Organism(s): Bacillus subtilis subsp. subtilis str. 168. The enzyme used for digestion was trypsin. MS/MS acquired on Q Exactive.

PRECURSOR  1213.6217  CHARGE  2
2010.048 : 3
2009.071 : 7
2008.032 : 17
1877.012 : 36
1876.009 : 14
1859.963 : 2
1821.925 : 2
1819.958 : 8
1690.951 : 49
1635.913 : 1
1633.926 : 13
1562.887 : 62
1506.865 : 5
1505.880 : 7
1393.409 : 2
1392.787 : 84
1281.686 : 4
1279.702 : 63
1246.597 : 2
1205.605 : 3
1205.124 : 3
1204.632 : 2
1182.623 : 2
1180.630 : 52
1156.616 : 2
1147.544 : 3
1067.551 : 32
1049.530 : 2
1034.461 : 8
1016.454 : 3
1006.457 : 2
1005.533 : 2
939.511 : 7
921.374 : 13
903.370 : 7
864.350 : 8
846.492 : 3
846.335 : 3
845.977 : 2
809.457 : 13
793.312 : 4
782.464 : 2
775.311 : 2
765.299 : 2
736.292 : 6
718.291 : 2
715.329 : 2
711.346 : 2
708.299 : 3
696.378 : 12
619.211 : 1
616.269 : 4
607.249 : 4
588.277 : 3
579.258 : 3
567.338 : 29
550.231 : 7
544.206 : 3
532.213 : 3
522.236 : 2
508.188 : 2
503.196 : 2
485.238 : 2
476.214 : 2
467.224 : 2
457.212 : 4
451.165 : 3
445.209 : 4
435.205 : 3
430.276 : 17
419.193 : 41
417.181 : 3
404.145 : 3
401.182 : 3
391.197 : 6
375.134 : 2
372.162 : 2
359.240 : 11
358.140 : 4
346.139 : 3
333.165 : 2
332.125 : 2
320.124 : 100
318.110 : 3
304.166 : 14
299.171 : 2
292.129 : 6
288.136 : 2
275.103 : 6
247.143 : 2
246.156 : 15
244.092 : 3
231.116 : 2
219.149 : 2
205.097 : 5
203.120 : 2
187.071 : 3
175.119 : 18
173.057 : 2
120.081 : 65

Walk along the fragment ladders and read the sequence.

The precursor ion (m/z 1213.6217, charge 2+) has a neutral mass of 2425.229 Da.

The y ladder begins at 19.018 (water plus a proton) and is read from the C-terminus:
y1 175.119: +156.101 = R
y2 246.156: +71.037 = A
y3 359.240: +113.084 = L/I
y4 430.276: +71.036 = A
y5 567.338: +137.062 = H
y6 696.378: +129.040 = E
y7 809.457: +113.079 = L/I
y9 1067.551: +258.094 = maybe E + E
y10 1180.630: +113.079 = L/I
y11 1279.702: +99.072 = V
y12 1392.787: +113.085 = L/I
y13 1505.880: +113.093 = L/I
y14 1562.887: +57.007 = G
y15 1633.926: +71.039 = A
y16 1690.951: +57.025 = G
y? 1877.012: +186.061 = tentatively W, or A + D, or E + G, order unknown
Subtracting the last y ion from MH+: 549.22 = a gap (residues unknown)

b ladder as read from the N-terminus, with a proton (1.007) as the base:
b2 173.057: +172.050 = tentatively D + G, order unknown
b3 320.124: +147.067 = F
b4 419.193: +99.069 = V
b5 550.231: +131.038 = M
b6 607.249: +57.018 = G
b7 736.292: +129.043 = E
b8 793.312: +57.020 = G
b9 864.350: +71.038 = A
b10 921.374: +57.024 = G
b11 1034.461: +113.087 = L/I
b12 1147.544: +113.083 = L/I
b13 1246.597: +99.053 = V

Together the steps give [172.050 Da]FVMGEGAGLLVL[258.094 Da]LEHALAR, with each open stretch written as its mass. L stands for leucine or isoleucine, which have the same mass.

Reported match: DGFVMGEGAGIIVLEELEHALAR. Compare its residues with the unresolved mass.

172.050: DG, 172.048 by calculation
258.094: EE, 258.085 by calculation
Total: 2425.231 Da calculated, 2425.229 Da from the precursor.

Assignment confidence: firm, 99%
Peak labels:
  175.119 y1
  246.156 y2
  359.240 y3
  430.276 y4
  567.338 y5
  696.378 y6
  809.457 y7
  1067.551 y9
  1180.630 y10
  1279.702 y11
  1392.787 y12
  1505.880 y13
  1562.887 y14
  1633.926 y15
  1690.951 y16
  845.977 y16(2+)
  1877.012 y18
  2008.032 y19
  173.057 b2
  320.124 b3
  419.193 b4
  550.231 b5
  607.249 b6
  736.292 b7
  793.312 b8
  864.350 b9
  921.374 b10
  1034.461 b11
  1147.544 b12
  1246.597 b13
  1049.530 y9-18
  1859.963 y18-17
  401.182 b4-18
  718.291 b7-18
  775.311 b8-18
  846.335 b9-18
  903.370 b10-18
  1016.454 b11-18
  292.129 a3
  391.197 a4
  522.236 a5
  579.258 a6
  708.299 a7
  1204.632 parent-18(2+)
  1205.124 parent-17(2+)
  187.071 int(GE)
  203.120 int(VM-28)
  205.097 int(GF)
  219.149 int(FV-28)
  231.116 int(VM)
  244.092 int(GEG)
  247.143 int(FV)
  288.136 int(VMG)
  299.171 int(GAGI)
  304.166 int(GFV)
  318.110 int(MGE)
  375.134 int(MGEG)
  417.181 int(VMGE)
  435.205 int(GFVM)
  120.081 F immonium